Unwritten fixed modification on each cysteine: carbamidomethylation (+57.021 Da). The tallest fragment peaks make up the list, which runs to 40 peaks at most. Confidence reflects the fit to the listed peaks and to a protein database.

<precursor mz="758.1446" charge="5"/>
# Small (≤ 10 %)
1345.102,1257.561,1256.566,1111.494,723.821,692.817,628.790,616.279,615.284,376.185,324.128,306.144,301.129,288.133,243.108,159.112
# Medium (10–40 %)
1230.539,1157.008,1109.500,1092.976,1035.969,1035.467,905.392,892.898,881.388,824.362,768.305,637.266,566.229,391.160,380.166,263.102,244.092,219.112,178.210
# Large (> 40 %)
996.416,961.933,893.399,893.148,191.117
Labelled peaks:
243.11 y2
380.17 y3
566.23 y5
637.27 y6
768.31 y7
881.39 y8
996.42 y9
1109.50 y10
1256.57 y11
628.79 y11^2
692.82 y12^2
961.93 y16^2
219.11 b2
306.14 b3
893.40 b24^3
288.13 b3-H2O
824.36 b16-NH3^2
191.12 a2
244.09 int(DQ)
263.10 int(FD)
301.13 int(YH)
324.13 int(HDA)
376.19 int(LFD)
391.16 int(FDQ)
1257.56 y11 iso1
Best match: AFSVQYHPEAAGGPHDAEYLFDQFIDLMAGEHHS
Match confidence: high, 90%
Matched intensity: 70%
Bond coverage: 13 of 33
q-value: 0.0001
Protein: Carbamoyl phosphate synthase small chain (carA, I7G8A7)
Location: 349-382
Protein's organism: Mycolicibacterium smegmatis

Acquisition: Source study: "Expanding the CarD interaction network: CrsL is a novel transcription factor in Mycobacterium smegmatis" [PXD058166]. Derived from Mycolicibacterium smegmatis. Sample conditions: material: cells; genotype: ApeB-FLAG; treatment: anhydrotetracycline induction; dose: 10 ng/mL anhydrotetracycline; time: stationary phase (24 h); medium: Middlebrook 7H9 with 0.2% glycerol and 0.05% Tween 80; extract: anti-FLAG immunoprecipitation eluate. Digestion protease: trypsin. Recorded with HCD fragmentation (instrument: Orbitrap Fusion Lumos).